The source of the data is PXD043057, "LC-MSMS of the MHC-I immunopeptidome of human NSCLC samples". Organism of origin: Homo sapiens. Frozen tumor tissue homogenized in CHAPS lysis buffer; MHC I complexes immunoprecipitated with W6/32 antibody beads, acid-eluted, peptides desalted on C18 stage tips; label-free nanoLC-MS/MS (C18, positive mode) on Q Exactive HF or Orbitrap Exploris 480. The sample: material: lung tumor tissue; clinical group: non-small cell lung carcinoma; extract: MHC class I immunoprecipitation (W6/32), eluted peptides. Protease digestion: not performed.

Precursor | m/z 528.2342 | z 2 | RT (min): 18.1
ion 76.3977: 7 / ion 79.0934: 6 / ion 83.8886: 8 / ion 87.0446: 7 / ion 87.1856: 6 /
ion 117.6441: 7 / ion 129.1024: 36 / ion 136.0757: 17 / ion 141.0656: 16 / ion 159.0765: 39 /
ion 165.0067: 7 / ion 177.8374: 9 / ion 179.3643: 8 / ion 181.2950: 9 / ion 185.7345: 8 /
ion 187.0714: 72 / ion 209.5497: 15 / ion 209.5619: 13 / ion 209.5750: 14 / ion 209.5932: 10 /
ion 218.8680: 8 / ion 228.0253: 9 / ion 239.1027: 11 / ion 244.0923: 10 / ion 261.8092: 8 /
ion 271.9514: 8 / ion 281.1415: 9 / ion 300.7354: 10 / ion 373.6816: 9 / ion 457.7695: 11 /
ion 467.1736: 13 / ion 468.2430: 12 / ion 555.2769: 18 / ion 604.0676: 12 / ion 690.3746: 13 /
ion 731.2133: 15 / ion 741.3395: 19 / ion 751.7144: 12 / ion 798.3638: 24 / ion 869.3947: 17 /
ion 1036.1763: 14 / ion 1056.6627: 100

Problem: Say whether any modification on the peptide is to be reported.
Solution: Nope.

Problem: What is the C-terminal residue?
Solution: Tyrosine, i.e. Y.

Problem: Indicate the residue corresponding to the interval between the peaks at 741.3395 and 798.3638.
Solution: The gap equals 57.0243 and corresponds to glycine (G), which has a residue mass of 57.0215.

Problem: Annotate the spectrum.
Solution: 187.0714 = b2 | 159.0765 = a2 | 798.3638 = y8 | 741.3395 = y7 | 555.2769 = y5 | 136.0757 = immonium Y | 869.3947 = y9 | 468.2430 = y4 | 239.1027 = y2 | 244.0923 = internal-GGE

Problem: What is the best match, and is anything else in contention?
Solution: GEAGGESTKGY
Conf.: confident, 99%

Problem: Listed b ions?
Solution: b2.

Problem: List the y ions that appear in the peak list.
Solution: y2, y4, y5, y7, y8 and y9.